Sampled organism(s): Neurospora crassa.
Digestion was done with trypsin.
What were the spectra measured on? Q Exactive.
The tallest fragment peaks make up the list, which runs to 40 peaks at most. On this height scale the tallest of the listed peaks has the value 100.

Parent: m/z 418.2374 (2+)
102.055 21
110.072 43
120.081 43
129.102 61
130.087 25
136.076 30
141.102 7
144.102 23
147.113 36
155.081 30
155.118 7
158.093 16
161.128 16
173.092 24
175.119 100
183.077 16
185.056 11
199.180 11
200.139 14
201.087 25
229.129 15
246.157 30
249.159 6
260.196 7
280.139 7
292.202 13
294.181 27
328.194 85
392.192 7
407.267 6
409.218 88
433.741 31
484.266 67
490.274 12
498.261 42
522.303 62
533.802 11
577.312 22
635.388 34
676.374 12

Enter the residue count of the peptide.
7 residues long.

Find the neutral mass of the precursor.
The neutral mass is 834.460 Da, from (m/z − 1.00728) × 2.

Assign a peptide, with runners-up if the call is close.
EALLYAR [confident]

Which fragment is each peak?
a1 = 102.055; Imm-Y = 136.076; y1-NH3 = 158.093; a2 = 173.092; y1 = 175.119; b2-H2O = 183.077; b2 = 201.087; y2-NH3 = 229.129; y2 = 246.157; y3-NH3 = 392.192; y3 = 409.218; y4 = 522.303; y5 = 635.388

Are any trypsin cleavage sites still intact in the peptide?
No missed cleavages.

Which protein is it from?
Clustered mitochondria protein homolog (clu1, Q7RY84), residues 1081 to 1087.